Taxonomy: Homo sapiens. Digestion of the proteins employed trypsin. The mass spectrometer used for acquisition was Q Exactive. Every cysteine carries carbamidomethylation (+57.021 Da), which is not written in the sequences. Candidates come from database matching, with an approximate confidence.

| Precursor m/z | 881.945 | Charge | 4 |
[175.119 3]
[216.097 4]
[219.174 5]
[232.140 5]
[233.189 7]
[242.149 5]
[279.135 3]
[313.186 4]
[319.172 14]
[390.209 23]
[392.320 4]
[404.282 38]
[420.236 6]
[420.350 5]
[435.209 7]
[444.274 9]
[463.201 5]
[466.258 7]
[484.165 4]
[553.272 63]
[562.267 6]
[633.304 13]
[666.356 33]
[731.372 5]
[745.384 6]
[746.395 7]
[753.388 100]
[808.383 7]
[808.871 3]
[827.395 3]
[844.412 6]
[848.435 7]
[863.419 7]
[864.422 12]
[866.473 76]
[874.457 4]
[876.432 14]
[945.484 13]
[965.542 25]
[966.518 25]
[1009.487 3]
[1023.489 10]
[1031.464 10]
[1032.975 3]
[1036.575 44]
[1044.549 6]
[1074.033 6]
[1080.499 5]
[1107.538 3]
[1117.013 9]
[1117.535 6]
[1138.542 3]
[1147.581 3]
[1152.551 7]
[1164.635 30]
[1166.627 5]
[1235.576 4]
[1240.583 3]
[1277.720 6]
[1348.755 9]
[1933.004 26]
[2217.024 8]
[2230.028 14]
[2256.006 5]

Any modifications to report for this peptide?
Yes. Modification(s): oxidation on M16.

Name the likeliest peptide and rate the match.
EKMTQIMFETFNVPAM[Oxidation]YVAIQAVLSLYASGR
Probability: 0.90
Lower-ranked matches: EKMTQIM[Oxidation]FETFNVPAMYVAIQAVLSLYASGR [0.05]

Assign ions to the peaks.
753.388 is y7, 866.473 is y8, 553.272 is y5, 1036.575 is y10, 666.356 is y6, 1164.635 is y11, 965.542 is y9, 390.209 is y4, 2230.028 is b19-H2O, 319.172 is y3, 1348.755 is y13, 844.412 is b7-H2O, 1277.720 is y12, 232.140 is y2, 242.149 is int(QI), 1080.499 is b18-NH3^2+, 731.372 is b6, 216.097 is int(ASG), 313.186 is int(AIQ), 175.119 is y1, 1009.487 is b8

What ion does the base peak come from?
That peak, m/z 753.388, is y7: the last 7 residues (SLYASGR), charge 1+.